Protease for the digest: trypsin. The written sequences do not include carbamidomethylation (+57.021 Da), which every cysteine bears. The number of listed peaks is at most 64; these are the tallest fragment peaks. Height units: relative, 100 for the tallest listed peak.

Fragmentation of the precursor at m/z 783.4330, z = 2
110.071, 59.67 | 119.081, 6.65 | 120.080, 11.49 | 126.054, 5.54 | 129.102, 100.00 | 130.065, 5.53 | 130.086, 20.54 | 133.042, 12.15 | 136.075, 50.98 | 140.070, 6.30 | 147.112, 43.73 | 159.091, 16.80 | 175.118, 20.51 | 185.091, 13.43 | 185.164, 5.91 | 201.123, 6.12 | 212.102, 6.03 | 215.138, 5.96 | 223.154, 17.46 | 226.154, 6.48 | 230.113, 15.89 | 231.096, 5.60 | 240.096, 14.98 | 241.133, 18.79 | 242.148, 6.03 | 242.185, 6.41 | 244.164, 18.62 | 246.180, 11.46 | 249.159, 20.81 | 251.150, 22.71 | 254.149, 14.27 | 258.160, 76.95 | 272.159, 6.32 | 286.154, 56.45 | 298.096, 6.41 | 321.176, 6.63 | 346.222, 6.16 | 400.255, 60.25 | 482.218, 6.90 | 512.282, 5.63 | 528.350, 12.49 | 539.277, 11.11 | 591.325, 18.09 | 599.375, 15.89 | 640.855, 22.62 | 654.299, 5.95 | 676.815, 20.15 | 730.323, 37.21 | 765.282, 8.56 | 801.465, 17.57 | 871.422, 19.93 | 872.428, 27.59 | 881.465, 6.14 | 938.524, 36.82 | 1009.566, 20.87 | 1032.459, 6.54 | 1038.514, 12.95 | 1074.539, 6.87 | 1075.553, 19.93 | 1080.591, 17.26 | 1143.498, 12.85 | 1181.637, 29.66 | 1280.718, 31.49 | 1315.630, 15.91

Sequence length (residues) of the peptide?
Its length is 14 residues.

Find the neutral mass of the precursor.
The expression (m/z − 1.00728) × 2 evaluates to 1564.851 Da.

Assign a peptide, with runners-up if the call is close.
{"WVVTAAHCIKPGVK": "99%"}

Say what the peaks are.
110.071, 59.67 [Imm-H] | 119.081, 6.65 [n/a] | 120.080, 11.49 [n/a] | 126.054, 5.54 [n/a] | 129.102, 100.00 [y1-H2O] | 130.065, 5.53 [n/a] | 130.086, 20.54 [y1-NH3] | 133.042, 12.15 [Imm-C(cam)] | 136.075, 50.98 [n/a] | 140.070, 6.30 [n/a] | 147.112, 43.73 [y1] | 159.091, 16.80 [Imm-W] | 175.118, 20.51 [n/a] | 185.091, 13.43 [n/a] | 185.164, 5.91 [n/a] | 201.123, 6.12 [int VT] | 212.102, 6.03 [n/a] | 215.138, 5.96 [n/a] | 223.154, 17.46 [n/a] | 226.154, 6.48 [int KP] | 230.113, 15.89 [n/a] | 231.096, 5.60 [n/a] | 240.096, 14.98 [n/a] | 241.133, 18.79 [n/a] | 242.148, 6.03 [n/a] | 242.185, 6.41 [int IK] | 244.164, 18.62 [n/a] | 246.180, 11.46 [y2] | 249.159, 20.81 [n/a] | 251.150, 22.71 [n/a] | 254.149, 14.27 [int PGV] | 258.160, 76.95 [a2] | 272.159, 6.32 [int VTA] | 286.154, 56.45 [b2] | 298.096, 6.41 [int HC] | 321.176, 6.63 [n/a] | 346.222, 6.16 [n/a] | 400.255, 60.25 [y4] | 482.218, 6.90 [int AHCI] | 512.282, 5.63 [n/a] | 528.350, 12.49 [y5] | 539.277, 11.11 [int HCIK] | 591.325, 18.09 [y11++] | 599.375, 15.89 [n/a] | 640.855, 22.62 [y12++] | 654.299, 5.95 [n/a] | 676.815, 20.15 [n/a] | 730.323, 37.21 [n/a] | 765.282, 8.56 [n/a] | 801.465, 17.57 [y7] | 871.422, 19.93 [n/a] | 872.428, 27.59 [n/a] | 881.465, 6.14 [n/a] | 938.524, 36.82 [y8] | 1009.566, 20.87 [y9] | 1032.459, 6.54 [n/a] | 1038.514, 12.95 [b9] | 1074.539, 6.87 [n/a] | 1075.553, 19.93 [n/a] | 1080.591, 17.26 [y10] | 1143.498, 12.85 [n/a] | 1181.637, 29.66 [y11] | 1280.718, 31.49 [y12] | 1315.630, 15.91 [n/a]

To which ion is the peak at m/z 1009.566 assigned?
m/z: 1009.566 | Ion: y9 | Description: the last 9 residues (AHCIKPGVK), charge 1+

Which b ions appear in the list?
b2 and b9.

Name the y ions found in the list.
y1, y2, y4, y5, y7, y8, y9, y10, y11 and y12.

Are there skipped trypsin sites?
None.